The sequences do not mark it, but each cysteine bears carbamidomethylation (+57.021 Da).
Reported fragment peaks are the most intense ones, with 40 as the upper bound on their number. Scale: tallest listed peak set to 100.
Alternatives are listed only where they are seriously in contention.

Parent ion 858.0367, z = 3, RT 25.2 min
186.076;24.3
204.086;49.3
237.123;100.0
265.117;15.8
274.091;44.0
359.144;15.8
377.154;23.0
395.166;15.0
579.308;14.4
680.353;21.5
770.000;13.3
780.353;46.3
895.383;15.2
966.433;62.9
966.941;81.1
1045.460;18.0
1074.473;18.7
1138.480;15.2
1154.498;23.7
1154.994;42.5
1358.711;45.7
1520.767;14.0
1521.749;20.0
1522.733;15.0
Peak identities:
| m/z | ion |
|---|---|
| 780.353 | y6 |
| 895.383 | y7 |
| 1138.480 | y9 |
| 966.433 | y16++ |
| 1074.473 | y18++ |
| 1154.498 | y19++ |
| 265.117 | b2 |
| 237.123 | a2 |
| 966.941 | y16++ iso1 |
| 1154.994 | y19++ iso1 |
Rank 1: TYCSEPEKVDKD[Dehydrated]NEDFQESNR (confidence 15%); else TYCSEPEKVD[Dehydrated]KDNEDFQESNR (confidence 15%); else TYCSEPE[Dehydrated]KVDKDNEDFQESNR (confidence 10%)
The doubt is over which residue is modified.
Observed mass: 2571.088 Da

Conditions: Sample species: Homo sapiens. The protease here was trypsin. The mass spectrometer was Q Exactive HF.